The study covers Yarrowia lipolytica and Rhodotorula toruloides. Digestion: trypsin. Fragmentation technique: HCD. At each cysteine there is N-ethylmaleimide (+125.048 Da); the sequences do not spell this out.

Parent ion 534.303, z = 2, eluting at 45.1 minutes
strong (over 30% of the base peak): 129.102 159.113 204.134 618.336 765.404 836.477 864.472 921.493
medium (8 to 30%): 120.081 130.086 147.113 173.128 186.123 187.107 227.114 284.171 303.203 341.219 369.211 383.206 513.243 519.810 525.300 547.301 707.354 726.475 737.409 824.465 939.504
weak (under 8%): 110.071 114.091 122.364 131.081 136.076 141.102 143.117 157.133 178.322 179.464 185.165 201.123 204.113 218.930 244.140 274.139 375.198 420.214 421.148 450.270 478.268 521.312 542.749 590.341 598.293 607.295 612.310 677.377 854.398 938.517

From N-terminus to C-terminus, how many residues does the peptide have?
It contains 10 residues.

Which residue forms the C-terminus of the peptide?
Lysine, K.

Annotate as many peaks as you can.
y1	147.113
y2	204.134
y3	303.203
y4	450.270
y5	521.312
y8	824.465
b2	244.140
b5	547.301
b6	618.336
b7	765.404
b7++	383.206
b8	864.472
b9	921.493
y1-H2O	129.102
y1-NH3	130.086
y2-H2O	186.123
y2-NH3	187.107
b2-NH3	227.114
a6	590.341
a7	737.409
a8	836.477
p-H2O++	525.300
Imm-F	120.081

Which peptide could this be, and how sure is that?
SRFGVAFVGK
Reliability: confident, 99%

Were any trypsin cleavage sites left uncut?
Yes; the enzyme missed 1, after R2.

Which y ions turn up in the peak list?
y1, y2, y3, y4, y5 and y8.